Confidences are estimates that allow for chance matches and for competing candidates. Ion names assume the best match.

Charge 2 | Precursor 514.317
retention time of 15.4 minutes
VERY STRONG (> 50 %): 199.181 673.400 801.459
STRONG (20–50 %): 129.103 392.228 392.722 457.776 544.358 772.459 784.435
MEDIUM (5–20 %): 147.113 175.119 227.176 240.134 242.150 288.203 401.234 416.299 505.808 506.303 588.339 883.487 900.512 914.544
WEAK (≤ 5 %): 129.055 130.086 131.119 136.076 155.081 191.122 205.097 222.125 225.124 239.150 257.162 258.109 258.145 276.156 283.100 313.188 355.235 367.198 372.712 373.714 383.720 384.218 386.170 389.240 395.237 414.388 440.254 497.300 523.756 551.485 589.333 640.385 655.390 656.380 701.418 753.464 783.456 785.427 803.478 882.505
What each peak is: y(1) +R = 175.119, y(2) +L = 288.203, y(3) +K = 416.299, y(4) +Q = 544.358, y(5) +E = 673.400, y(6) +Q = 801.459, y(6)^2 = 401.234, y(7) +L = 914.544, y(7)^2 = 457.776, b(2) +LL = 227.176, b(3) +Q = 355.235, y(5)-H2O = 655.390, y(5)-NH3 = 656.380, y(6)-H2O = 783.456, y(6)-NH3 = 784.435, y(6)-H2O^2 = 392.228, y(6)-NH3^2 = 392.722, a(2) = 199.181, p-NH3^2 = 505.808, int LQ = 242.150, int QK = 257.162, int QE = 258.109, int QEQ = 386.170
Leading candidate: LLQEQKLR
Confidence in the match: 99%
Close rivals: none found
Modifications: none | Formula: C45H82N14O13 | Bond coverage: 7 of 7 | From protein: Voltage-dependent L-type calcium channel subunit beta-1 (CACNB1, Q02641) | Protein positions: 170-177

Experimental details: Sample organism: Homo sapiens. Digestion enzyme: trypsin. For these spectra the fragmentation method was HCD.